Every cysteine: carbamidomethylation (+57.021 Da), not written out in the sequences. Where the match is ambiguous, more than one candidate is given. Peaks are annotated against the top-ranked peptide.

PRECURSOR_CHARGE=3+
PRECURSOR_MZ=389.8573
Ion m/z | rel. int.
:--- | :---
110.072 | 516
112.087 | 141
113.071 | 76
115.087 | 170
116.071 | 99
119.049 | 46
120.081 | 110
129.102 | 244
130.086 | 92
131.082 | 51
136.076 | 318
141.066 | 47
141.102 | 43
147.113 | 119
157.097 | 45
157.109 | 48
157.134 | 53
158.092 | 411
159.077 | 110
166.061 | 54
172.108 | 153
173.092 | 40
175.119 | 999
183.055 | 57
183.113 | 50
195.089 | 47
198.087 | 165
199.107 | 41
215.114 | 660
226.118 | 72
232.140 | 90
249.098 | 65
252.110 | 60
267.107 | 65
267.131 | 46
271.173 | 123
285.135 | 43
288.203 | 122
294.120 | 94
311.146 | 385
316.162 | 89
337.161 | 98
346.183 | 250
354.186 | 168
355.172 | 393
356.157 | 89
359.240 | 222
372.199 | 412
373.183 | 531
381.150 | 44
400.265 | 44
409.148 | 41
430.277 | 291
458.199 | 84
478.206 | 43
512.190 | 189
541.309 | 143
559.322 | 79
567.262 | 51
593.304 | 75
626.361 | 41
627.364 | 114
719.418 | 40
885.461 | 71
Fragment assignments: y1 +R = 175.119, y2 +I = 288.203, y3 +A = 359.240, y4 +A = 430.277, y5 +E = 559.322, b5 = 512.190, y1-H2O = 157.109, y1-NH3 = 158.092, y2-NH3 = 271.173, y5-H2O = 541.309, int(HGG) = 252.110, int(EHGG) = 381.150, imm. H = 110.072, imm. R-NH3 = 112.087
ID: MEHGGPEAAIR (prob. 99%)
Modified residues: none; Precursor error: -0.1 ppm; Intensity explained: 35%; Protein: Superoxide dismutase [Cu-Zn] (LOC118276181, A0A9E8G712); Position in protein: 68-78; Taxon: Spodoptera frugiperda; Neutral mass: 1166.550 Da

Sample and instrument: Species listed for the study: Spodoptera frugiperda and Trichoplusia ni. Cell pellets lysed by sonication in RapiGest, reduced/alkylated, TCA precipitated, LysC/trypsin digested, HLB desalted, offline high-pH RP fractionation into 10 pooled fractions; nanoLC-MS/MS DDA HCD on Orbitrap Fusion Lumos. The sample: strain: Sf21; material: cells; extract: tryptic peptides, high pH reversed-phase prefractionated; method: MaxQuant Andromeda peak list, HCD FTMS. Digestion enzyme: trypsin. Charge deconvolution was applied to those fragments whose charge was readable.